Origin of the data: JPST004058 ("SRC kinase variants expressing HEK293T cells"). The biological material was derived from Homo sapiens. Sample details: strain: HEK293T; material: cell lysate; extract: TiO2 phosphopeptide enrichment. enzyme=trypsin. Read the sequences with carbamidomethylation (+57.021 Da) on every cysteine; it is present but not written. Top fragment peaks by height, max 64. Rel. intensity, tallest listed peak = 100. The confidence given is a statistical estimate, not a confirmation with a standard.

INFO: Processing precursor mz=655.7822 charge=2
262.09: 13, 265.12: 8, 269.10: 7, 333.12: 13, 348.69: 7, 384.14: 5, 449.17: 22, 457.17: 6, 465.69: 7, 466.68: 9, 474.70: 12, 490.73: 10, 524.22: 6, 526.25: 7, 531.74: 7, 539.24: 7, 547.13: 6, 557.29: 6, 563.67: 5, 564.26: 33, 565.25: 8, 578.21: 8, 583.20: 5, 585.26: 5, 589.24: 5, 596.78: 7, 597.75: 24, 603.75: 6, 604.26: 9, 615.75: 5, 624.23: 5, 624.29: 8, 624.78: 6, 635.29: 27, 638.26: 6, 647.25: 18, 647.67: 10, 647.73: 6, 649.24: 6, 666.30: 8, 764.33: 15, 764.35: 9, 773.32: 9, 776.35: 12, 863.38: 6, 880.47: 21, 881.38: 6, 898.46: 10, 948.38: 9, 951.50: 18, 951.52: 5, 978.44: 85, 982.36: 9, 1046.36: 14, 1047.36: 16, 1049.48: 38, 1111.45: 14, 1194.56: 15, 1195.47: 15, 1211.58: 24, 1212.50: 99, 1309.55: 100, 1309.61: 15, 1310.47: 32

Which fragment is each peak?
  262.09 b2
  333.12 b3
  348.69 y6-H3PO4²⁺
  666.30 y5
  773.32 b7
  776.35 y6-H2O
  863.38 y7-H2O
  880.47 y8-H3PO4
  881.38 y7
  951.50 y9-H3PO4
  978.44 y8
  1049.48 y9

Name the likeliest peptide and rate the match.
NM[Oxidation]APSQQS[Phospho]PVR (0.99)